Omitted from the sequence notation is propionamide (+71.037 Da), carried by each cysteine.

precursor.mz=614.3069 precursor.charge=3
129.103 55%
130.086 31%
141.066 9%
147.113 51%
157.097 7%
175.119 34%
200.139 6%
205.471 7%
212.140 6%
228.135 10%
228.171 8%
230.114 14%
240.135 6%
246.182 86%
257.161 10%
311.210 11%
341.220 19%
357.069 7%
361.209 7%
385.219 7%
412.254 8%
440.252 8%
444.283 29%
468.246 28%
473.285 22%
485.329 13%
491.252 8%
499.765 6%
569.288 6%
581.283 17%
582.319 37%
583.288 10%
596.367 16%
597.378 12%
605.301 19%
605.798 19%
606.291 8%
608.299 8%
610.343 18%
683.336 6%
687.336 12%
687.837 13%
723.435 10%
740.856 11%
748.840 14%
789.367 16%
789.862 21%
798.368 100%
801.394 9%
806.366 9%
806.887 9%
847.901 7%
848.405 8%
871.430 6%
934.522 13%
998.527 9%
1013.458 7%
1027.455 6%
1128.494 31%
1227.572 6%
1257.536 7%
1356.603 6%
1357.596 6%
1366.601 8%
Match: no reliable match
Measured neutral mass: 1839.899 Da

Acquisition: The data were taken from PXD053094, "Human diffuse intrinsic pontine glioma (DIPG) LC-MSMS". Sample species: Homo sapiens. Experimental condition: material: anti-Flag immunoprecipitate from whole-cell lysate; extract: Flag affinity pull-down, SDS-PAGE gel bands. Digestion: trypsin. Acquisition: HCD on Q Exactive HF.